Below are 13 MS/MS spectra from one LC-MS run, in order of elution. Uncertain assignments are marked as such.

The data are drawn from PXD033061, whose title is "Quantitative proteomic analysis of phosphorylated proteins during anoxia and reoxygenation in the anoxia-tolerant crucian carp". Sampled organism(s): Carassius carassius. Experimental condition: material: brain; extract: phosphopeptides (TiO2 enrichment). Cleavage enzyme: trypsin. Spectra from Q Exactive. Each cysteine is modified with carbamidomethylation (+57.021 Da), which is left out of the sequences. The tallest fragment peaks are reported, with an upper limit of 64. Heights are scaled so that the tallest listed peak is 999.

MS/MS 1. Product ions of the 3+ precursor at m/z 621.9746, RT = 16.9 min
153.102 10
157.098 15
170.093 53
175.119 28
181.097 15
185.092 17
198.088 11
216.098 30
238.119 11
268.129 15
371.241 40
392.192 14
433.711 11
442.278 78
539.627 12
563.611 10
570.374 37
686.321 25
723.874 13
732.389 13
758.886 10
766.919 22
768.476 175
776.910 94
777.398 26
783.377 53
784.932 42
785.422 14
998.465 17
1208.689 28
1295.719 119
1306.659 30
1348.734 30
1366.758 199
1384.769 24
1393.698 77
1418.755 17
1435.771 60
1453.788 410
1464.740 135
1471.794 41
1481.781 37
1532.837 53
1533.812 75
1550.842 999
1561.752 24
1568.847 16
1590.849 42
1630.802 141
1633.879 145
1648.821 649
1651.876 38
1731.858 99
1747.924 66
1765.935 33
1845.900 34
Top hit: GGTPSASTRNS(+79.97)PTKAPVR
Estimated confidence: 0.75
Alternatives: GGTPSAST(+79.97)RNSPTKAPVR - 0.10; GGT(+79.97)PSASTRNSPTKAPVR - 0.05
From protein: Dihydropyrimidinase-related protein 3 (LOC113063822, A0A6P6LZU9)
Neutral mass: 1862.902 Da
Assignments (best match): [(157.098, "PS-CO internal"), (175.119, "y1+"), (185.092, "PS internal"), (198.088, "b3-H2O+"), (216.098, "b3+"), (371.241, "y3+"), (442.278, "y4+"), (570.374, "y5+"), (768.476, "y7+"), (998.465, "b11-H3PO4+"), (1208.689, "y11-H3PO4+"), (1295.719, "y12-H3PO4+"), (1306.659, "y11+"), (1366.758, "y13-H3PO4+"), (1393.698, "y12+"), (1453.788, "y14-H3PO4+"), (1464.740, "y13+"), (1550.842, "y15-H3PO4+"), (1630.802, "y15-H2O+"), (1648.821, "y15+"), (1731.858, "y16-H2O+")]

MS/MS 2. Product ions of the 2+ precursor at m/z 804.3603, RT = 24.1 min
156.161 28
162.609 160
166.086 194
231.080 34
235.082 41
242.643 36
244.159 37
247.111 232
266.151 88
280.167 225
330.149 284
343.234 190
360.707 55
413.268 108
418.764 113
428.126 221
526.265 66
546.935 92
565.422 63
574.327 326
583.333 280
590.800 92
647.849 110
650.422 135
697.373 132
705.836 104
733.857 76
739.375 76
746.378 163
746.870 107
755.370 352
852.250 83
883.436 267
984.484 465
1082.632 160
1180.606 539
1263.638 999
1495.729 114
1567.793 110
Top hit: VM(+15.99)T(+79.97)PVTSGKTS(+79.97)PVK
Estimated confidence: 0.80
Alternatives: VM(+15.99)T(+79.97)PVTSGKT(+79.97)SPVK - 0.15
Neutral mass: 1606.706 Da
Assignments (best match): [(247.111, "b2+"), (330.149, "b3-H3PO4+"), (343.234, "y3+"), (428.126, "b3+"), (526.265, "b5-H3PO4+"), (590.800, "y11++"), (705.836, "y13-H3PO4++"), (739.375, "y6+"), (755.370, "prec-H3PO4++"), (883.436, "y8+"), (984.484, "y9+"), (1082.632, "y11-H3PO4+"), (1180.606, "y11+"), (1263.638, "y12-H3PO4+")]

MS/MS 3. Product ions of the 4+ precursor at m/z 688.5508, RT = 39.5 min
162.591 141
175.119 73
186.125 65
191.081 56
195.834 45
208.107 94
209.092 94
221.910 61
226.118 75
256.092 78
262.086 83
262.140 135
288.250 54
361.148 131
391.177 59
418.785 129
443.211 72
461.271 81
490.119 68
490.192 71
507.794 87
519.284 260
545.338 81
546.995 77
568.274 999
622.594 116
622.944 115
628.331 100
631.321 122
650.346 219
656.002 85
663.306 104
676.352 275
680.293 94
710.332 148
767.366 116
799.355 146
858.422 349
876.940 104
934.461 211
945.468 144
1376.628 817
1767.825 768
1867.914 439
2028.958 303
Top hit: QPS(+79.97)TETCDSSNIHEVKPEQIEDK
Estimated confidence: 0.45
Alternatives: QPST(+79.97)ETCDSSNIHEVKPEQIEDK - 0.30; QPSTET(+79.97)CDSSNIHEVKPEQIEDK - 0.15
From protein: Microtubule-associated protein (LOC113108378, A0A6P6Q501)
Neutral mass: 2750.174 Da
Assignments (best match): [(208.107, "b2-H2O+"), (209.092, "b2-NH3+"), (226.118, "b2+"), (262.140, "y2+"), (391.177, "y3+"), (676.352, "y11++"), (710.332, "y18+++"), (858.422, "y7+"), (876.940, "y15++"), (934.461, "y16++"), (1867.914, "y16+")]

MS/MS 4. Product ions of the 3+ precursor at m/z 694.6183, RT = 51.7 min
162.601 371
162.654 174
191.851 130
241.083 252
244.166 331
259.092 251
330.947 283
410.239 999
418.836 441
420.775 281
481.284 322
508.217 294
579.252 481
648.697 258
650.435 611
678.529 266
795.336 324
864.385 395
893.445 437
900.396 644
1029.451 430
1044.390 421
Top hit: LPSASAEEDEEETDAPS(+79.97)PK
Estimated confidence: 0.90
Alternatives: -
From protein: Chromosomal protein D1 (LOC113062158, A0A6P6LSW3)
Neutral mass: 2080.833 Da
Order not shown by the fragments: L1-D9, T13-D14, P16-S17, P18-K19
Assignments: [(241.083, "EE-H2O internal"), (244.166, "y2+"), (259.092, "EE internal"), (410.239, "y4-H3PO4+"), (481.284, "y5-H3PO4+"), (508.217, "y4+"), (579.252, "y5+"), (795.336, "y7+"), (900.396, "b9+"), (1029.451, "b10+")]

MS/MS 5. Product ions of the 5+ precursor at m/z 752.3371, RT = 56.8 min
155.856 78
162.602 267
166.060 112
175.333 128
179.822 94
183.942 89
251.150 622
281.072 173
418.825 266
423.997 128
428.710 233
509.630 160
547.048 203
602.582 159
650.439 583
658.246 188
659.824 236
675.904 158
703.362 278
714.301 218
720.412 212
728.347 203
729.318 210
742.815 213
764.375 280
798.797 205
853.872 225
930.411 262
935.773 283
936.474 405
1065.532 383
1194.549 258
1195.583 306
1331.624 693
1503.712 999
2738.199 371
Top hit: LHHRDS(+79.97)QPNGDEDHSNLPTPVHEEESPFTLSR
Estimated confidence: 0.70
Alternatives: LHHRDSQPNGDEDHSNLPT(+79.97)PVHEEESPFTLSR - 0.15; LHHRDSQPNGDEDHS(+79.97)NLPTPVHEEESPFTLSR - 0.05
From protein: APC membrane recruitment protein 2-like (LOC113110063, A0A6P6Q8G9)
Neutral mass: 3756.649 Da
Assignments (best match): [(251.150, "b2+"), (428.710, "b7-H3PO4++"), (602.582, "b15+++"), (720.412, "y6+"), (728.347, "b6-H3PO4+"), (764.375, "y13++"), (936.474, "y8+"), (1065.532, "y9+"), (1194.549, "y10+"), (1331.624, "y11+")]

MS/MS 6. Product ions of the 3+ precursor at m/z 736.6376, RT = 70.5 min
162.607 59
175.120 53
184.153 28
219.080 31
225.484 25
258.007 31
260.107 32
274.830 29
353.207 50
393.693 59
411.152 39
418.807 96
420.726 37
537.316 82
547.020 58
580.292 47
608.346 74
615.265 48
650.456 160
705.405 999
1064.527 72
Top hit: MQDS(+79.97)QEETDMDLPAAYKR
Estimated confidence: 0.60
Alternatives: MQDSQEET(+79.97)DMDLPAAYKR - 0.30
From protein: Integral membrane protein 2 (LOC113050859, A0A6P6KCS3)
Neutral mass: 2206.891 Da
Assignments (best match): [(175.120, "y1+"), (260.107, "b2+"), (353.207, "y6++"), (537.316, "y4+"), (705.405, "y6+")]

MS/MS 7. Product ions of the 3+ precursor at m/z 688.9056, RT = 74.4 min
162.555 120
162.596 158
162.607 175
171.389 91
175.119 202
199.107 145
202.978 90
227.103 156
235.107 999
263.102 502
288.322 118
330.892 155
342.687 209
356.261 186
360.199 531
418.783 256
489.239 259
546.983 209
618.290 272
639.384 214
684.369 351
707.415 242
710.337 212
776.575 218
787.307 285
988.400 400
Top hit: DFMPEDEDDS(+79.97)GEEEGQR
Estimated confidence: 0.90
Alternatives: -
From protein: NSFL1 cofactor p47 (nsfl1c, A0A6P6MNB7)
Neutral mass: 2063.695 Da
Order not shown by the fragments: D1-F2, M3-E12, G15-Q16
Assignments: [(175.119, "y1+"), (199.107, "PE-CO internal"), (227.103, "PE internal"), (235.107, "a2+"), (263.102, "b2+"), (360.199, "y3+"), (489.239, "y4+"), (618.290, "y5+"), (988.400, "y9-H3PO4+")]

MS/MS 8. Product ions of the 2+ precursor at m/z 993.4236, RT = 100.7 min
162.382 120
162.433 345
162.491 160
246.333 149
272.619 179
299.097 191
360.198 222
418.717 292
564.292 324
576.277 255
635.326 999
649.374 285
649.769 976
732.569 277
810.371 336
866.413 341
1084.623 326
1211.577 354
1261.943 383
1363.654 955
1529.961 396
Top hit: QYSQTS(+79.97)FDQSVAGFGQR
Estimated confidence: 0.50
Alternatives: QYSQT(+79.97)SFDQSVAGFGQR - 0.15; QYS(+79.97)QTSFDQSVAGFGQR - 0.10; QY(+79.97)SQTSFDQSVAGFGQR - 0.05
From protein: Synaptoporin-like isoform X1 (LOC113095539, A0A6P6P748)
Neutral mass: 1984.833 Da
Assignments (best match): [(360.198, "y3+"), (564.292, "y5+"), (635.326, "y6+"), (1211.577, "y11+")]

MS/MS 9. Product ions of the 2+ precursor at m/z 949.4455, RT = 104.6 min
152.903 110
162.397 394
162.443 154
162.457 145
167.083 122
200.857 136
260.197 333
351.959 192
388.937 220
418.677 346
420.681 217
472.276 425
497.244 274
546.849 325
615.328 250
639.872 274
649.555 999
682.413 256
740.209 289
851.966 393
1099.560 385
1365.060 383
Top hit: NRS(+79.97)PTSLS(+79.97)AAAPLPDLK
Estimated confidence: 0.20
Alternatives: NRS(+79.97)PTS(+79.97)LSAAAPLPDLK - 0.20; NRS(+79.97)PT(+79.97)SLSAAAPLPDLK - 0.05; NRSPTS(+79.97)LS(+79.97)AAAPLPDLK - 0.05
Neutral mass: 1896.876 Da
Assignments (best match): [(260.197, "y2+"), (472.276, "y4+"), (682.413, "y6+")]

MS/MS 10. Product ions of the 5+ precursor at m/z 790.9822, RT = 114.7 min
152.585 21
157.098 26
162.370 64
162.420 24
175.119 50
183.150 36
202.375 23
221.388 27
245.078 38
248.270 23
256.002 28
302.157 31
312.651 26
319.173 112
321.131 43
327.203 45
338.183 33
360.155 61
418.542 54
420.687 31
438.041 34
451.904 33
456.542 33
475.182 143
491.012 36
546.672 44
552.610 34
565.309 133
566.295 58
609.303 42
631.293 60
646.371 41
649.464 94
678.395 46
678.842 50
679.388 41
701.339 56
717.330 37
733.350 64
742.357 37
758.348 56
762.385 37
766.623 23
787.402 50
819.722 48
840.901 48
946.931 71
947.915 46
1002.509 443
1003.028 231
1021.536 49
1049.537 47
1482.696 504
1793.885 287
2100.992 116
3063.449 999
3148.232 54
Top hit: INHTVILDDPFDDPSGLPIPDRS(+79.97)PEPTKEQLDSGR
Estimated confidence: 0.85
Alternatives: -
From protein: Peptidyl-prolyl cis-trans isomerase (ppil4, A0A6P6LZ20)
Neutral mass: 3949.875 Da
Order not shown by the fragments: I1-V5, L7-D9, P10-L17, P18-I19, P20-S23, P24-D32, S33-G34
Assignments: [(175.119, "y1+"), (319.173, "y3+"), (327.203, "PTK internal"), (338.183, "HTV internal"), (360.155, "DPF internal"), (475.182, "DDPF internal"), (565.309, "b5+"), (631.293, "y16+++"), (678.395, "b6+"), (678.842, "y12++"), (701.339, "y18+++"), (1002.509, "y18-H3PO4++"), (1021.536, "b9+")]

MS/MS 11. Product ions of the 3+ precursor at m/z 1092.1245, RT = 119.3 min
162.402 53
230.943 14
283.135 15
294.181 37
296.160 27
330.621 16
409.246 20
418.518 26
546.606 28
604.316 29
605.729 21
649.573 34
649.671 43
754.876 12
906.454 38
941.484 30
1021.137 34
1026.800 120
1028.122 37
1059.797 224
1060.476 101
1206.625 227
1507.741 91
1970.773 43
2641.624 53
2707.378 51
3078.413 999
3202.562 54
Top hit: (+42.01)-ALS(+79.97)LSQDRS(+79.97)FDDDDSVDGSRPSSAQAAFK
Estimated confidence: 0.25
Alternatives: (+42.01)-ALS(+79.97)LS(+79.97)QDRSFDDDDSVDGSRPSSAQAAFK - 0.20; (+42.01)-ALSLS(+79.97)QDRS(+79.97)FDDDDSVDGSRPSSAQAAFK - 0.10
Neutral mass: 3273.352 Da
Assignments (best match): [(294.181, "y2+"), (296.160, "b3-H3PO4+"), (409.246, "b4-H3PO4+"), (906.454, "y9+"), (1206.625, "y12+"), (1507.741, "y15+"), (1970.773, "b17-H3PO4+")]

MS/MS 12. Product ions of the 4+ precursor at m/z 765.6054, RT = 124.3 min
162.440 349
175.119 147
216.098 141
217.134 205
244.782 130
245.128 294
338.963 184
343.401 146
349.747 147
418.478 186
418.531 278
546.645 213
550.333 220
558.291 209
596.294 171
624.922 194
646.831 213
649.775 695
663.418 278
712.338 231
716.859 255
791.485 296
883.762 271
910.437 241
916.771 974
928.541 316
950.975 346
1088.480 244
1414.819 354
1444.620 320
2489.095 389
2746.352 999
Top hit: TNPFGESGGSKSEES(+79.97)EDSILHQLYIVR
Estimated confidence: 0.15
Alternatives: TNPFGESGGSKS(+79.97)EESEDSILHQLYIVR - 0.10; TNPFGES(+79.97)GGSKSEESEDSILHQLYIVR - 0.10; TNPFGESGGSKSEESEDS(+79.97)ILHQLYIVR - 0.10
Neutral mass: 3058.392 Da
Assignments (best match): [(175.119, "y1+"), (216.098, "b2+"), (550.333, "y4+"), (663.418, "y5+"), (791.485, "y6+"), (928.541, "y7+"), (2746.352, "y25-H3PO4+")]

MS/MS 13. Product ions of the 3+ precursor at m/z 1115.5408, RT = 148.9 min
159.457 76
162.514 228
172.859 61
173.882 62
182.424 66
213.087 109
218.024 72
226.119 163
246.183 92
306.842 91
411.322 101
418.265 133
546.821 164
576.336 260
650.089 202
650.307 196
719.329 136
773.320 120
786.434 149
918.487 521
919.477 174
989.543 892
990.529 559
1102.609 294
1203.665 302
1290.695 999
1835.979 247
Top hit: RLS(+79.97)NVSSSGSINMTDSPQLSTLADQVSASLAK
Estimated confidence: 0.50
Alternatives: RLSNVSSSGSINMTDS(+79.97)PQLSTLADQVSASLAK - 0.20
Neutral mass: 3343.601 Da
Assignments (best match): [(226.119, "PQ internal"), (418.265, "y4+"), (576.336, "y6+"), (650.307, "b5+"), (719.329, "b6-H2O+"), (786.434, "y8-NH3+"), (918.487, "y9+"), (989.543, "y10+"), (1102.609, "y11+"), (1203.665, "y12+"), (1290.695, "y13+")]